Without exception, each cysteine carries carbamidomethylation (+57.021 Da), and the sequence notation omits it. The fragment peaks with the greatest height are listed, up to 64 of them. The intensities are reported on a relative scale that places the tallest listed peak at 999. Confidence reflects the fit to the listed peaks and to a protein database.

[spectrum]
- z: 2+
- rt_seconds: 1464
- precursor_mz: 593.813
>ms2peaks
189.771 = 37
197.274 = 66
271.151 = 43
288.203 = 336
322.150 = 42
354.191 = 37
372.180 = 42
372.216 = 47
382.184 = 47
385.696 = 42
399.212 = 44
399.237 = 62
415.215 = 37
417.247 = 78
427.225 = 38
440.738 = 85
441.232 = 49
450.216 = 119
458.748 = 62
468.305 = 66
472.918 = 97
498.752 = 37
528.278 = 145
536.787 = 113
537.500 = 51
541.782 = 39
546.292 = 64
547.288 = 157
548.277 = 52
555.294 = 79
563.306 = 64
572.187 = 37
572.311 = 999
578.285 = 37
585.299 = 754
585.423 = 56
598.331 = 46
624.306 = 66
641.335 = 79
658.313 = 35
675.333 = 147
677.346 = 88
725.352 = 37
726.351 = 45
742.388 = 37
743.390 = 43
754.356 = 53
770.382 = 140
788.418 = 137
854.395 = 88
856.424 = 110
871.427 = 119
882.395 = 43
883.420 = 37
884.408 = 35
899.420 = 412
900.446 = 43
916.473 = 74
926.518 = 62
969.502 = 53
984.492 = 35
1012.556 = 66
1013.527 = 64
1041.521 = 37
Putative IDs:
1. [Carbamyl]-ARQLEEELR [0.80]
2. other [0.20]
Observed mass: 1185.611 Da
Annotated peaks: 271.151 b2 | 288.203 y2 | 372.180 internal LEE | 382.184 b3-NH3 | 385.696 b6²⁺ | 399.212 b3 | 399.237 y3-H2O | 417.247 y3 | 450.216 b7²⁺ | 458.748 y7²⁺ | 528.278 y4-H2O | 536.787 y8²⁺ | 546.292 y4 | 585.299 precursor-NH3²⁺ | 624.306 b5-NH3 | 641.335 b5 | 658.313 y5-NH3 | 675.333 y5 | 742.388 a6 | 770.382 b6 | 788.418 y6 | 871.427 a7 | 882.395 b7-NH3 | 899.420 b7 | 916.473 y7

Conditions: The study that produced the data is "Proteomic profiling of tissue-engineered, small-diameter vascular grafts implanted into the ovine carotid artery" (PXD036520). Biological source: Ovis aries. Peptides were generated by digestion with trypsin. Note that the instrument was timsTOF Pro.